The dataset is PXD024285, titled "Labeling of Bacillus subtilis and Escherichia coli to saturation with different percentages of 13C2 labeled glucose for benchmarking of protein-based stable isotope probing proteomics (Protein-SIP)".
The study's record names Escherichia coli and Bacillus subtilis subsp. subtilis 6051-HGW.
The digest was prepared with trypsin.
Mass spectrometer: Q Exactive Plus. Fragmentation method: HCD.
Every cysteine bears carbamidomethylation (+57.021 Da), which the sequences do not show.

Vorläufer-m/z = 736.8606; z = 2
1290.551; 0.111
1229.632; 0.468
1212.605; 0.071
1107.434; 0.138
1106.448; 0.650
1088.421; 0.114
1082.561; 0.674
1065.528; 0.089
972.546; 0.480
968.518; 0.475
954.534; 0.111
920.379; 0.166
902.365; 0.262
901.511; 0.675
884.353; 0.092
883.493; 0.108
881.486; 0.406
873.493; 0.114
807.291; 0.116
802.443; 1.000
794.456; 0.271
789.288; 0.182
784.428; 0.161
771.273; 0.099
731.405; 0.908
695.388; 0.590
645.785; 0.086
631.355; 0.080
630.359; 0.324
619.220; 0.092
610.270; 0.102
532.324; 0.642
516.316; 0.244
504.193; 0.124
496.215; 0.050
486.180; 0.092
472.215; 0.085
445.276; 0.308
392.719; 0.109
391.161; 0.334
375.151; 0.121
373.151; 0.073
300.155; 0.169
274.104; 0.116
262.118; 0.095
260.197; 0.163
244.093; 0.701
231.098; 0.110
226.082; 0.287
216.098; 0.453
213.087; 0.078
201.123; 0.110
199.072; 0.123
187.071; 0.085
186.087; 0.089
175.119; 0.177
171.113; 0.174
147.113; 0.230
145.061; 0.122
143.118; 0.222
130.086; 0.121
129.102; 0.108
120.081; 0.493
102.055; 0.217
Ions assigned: 175.119 y1, 532.324 y4, 695.388 y5, 794.456 y6, 881.486 y7, 968.518 y8, 1082.561 y9, 1229.632 y10, 244.093 b2, 391.161 b3, 1065.528 y9-NH3, 1212.605 y10-NH3, 226.082 b2-H2O, 373.151 b3-H2O, 216.098 a2, 102.055 Imm-E, 120.081 Imm-F
Rank 1: NEFNSSVYPFIR
Confidence: near certain
Could also be: none found
Modifications: none | Molecular formula: C68H97N17O20 | Share of listed intensity explained: 41% | Bond coverage: 8 of 11 | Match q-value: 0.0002 | Protein: Tryptophan synthase alpha chain (trpA, P07601) | Position in protein: 180-191 | Organism: Bacillus subtilis